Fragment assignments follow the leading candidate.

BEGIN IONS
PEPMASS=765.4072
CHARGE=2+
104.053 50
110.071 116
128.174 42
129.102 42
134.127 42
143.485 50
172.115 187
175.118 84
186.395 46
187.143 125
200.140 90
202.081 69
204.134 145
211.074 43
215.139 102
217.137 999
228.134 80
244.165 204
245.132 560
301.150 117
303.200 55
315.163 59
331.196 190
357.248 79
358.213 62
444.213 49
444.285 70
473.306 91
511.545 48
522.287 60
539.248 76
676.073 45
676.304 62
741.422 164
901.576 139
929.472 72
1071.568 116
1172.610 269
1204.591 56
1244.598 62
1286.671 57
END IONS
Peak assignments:
| m/z | ion |
|---|---|
| 175.12 | y1 |
| 741.42 | y6 |
| 539.25 | b5 |
| 676.30 | b6 |
| 110.07 | imm H |
First choice: (-17.03)-QIENAHLPIQLDR 90%
Mods: cyclisation to pyroglutamate on the N-terminus
Elemental formula: C67H108N20O21
Monoisotopic mass: 1528.7998 Da
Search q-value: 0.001
Protein match: Multidrug resistance ABC transporter ATP-binding/permease protein BmrA (bmrA, O06967)
Measured neutral mass: 1528.800 Da

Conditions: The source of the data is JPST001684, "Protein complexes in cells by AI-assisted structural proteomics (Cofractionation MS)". The material is from Bacillus subtilis subsp. subtilis str. 168. Recorded for this sample: strain: 168. The protease here was trypsin. Instrument: Q Exactive.